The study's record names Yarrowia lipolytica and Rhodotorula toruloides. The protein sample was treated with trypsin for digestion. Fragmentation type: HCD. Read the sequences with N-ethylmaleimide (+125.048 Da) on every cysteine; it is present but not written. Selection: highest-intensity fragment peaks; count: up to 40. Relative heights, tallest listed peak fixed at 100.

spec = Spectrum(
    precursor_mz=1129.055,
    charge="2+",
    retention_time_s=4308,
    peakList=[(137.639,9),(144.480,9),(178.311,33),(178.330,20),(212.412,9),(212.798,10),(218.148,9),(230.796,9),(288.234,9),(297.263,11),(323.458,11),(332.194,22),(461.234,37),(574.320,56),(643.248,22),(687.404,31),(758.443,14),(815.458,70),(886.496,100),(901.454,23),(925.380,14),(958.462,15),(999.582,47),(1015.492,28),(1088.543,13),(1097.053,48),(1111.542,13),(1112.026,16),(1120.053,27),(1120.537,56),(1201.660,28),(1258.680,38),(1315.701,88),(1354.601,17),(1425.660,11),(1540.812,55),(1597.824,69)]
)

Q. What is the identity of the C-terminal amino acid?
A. Lysine, K.

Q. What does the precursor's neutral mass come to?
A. 2256.095 Da, calculated as (m/z − 1.00728) × 2.

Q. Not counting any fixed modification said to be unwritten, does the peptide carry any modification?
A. Yes, report oxidation on M6.

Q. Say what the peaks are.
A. y2 at 218.148; y3 at 332.194; y4 at 461.234; y5 at 574.320; b6-NH3 at 643.248; y6 at 687.404; y7 at 758.443; y8 at 815.458; y9 at 886.496; y19++ at 901.454; b9-NH3 at 925.380; y20++ at 958.462; y10 at 999.582; y21++ at 1015.492; p-CH4SO++ at 1097.053; p-H2O++ at 1120.053; p-NH3++ at 1120.537; y12 at 1201.660; y13 at 1258.680; y14 at 1315.701; b14-NH3 at 1354.601; y16 at 1540.812; y17 at 1597.824

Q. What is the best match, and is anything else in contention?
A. LNNNGM(ox)GPQGGAMIAGALLENAK
Match confidence: confident

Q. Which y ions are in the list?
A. y2, y3, y4, y5, y6, y7, y8, y9, y10, y12, y13, y14, y16, y17, y19, y20 and y21.